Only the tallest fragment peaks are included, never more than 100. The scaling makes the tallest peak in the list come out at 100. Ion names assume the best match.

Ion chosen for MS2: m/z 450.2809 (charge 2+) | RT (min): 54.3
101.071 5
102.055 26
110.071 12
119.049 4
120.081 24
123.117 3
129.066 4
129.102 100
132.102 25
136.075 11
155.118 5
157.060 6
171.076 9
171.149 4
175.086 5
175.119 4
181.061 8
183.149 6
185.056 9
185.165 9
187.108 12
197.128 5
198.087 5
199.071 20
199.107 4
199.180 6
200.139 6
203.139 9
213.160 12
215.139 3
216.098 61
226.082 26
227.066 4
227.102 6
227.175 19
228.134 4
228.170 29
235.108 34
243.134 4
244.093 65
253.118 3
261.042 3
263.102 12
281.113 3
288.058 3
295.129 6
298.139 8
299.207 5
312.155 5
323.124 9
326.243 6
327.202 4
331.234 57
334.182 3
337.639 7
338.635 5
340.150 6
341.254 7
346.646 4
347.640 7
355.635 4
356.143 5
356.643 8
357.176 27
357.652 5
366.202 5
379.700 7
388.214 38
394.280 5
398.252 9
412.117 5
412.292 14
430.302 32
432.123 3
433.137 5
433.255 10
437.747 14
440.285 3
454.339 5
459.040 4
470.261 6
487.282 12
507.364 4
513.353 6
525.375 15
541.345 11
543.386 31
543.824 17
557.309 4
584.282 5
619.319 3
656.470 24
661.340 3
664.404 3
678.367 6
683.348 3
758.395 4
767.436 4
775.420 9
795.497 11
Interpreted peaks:
ion	m/z
imm. E	102.055
y1	132.102
y2	203.139
a2	216.098
b2-H2O	226.082
b2-NH3	227.066
b2	244.093
internal VKA	299.207
internal LLV	326.243
y3	331.234
b3-NH3	340.150
internal LVK	341.254
b3	357.176
y4-H2O	412.292
y4	430.302
internal LLVK	454.339
b4	470.261
y5	543.386
y6	656.470
Possible sequences:
  NELLVKAL 99%
Theoretical neutral mass: 898.5488 Da
Error: -1.7 ppm
Share of listed intensity explained: 37%
Source protein: Heat shock protein 75 kDa, mitochondrial (TRAP1, Q12931)

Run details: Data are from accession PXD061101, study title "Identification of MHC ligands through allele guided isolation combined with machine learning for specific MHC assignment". Sample species: Homo sapiens. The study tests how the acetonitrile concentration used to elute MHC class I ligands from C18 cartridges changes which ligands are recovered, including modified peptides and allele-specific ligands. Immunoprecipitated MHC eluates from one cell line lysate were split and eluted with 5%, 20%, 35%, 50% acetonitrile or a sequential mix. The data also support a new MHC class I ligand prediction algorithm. W6/32 immunoprecipitation of MHC class I from CHAPS lysates, TFA elution, split onto C18 Sep-Pak with 5/20/35/50% ACN or sequential elution, C18 desalting; nanoLC (EASY-nLC 1200, C18-AQ, 44 min) on Orbitrap Exploris 480 / Q Exactive, DDA. The sample: strain: LP-1; material: cell line MHC class I immunopeptides; extract: sequential acetonitrile elution (mix). No protease was added before measurement. MS2 fragmentation method: HCD.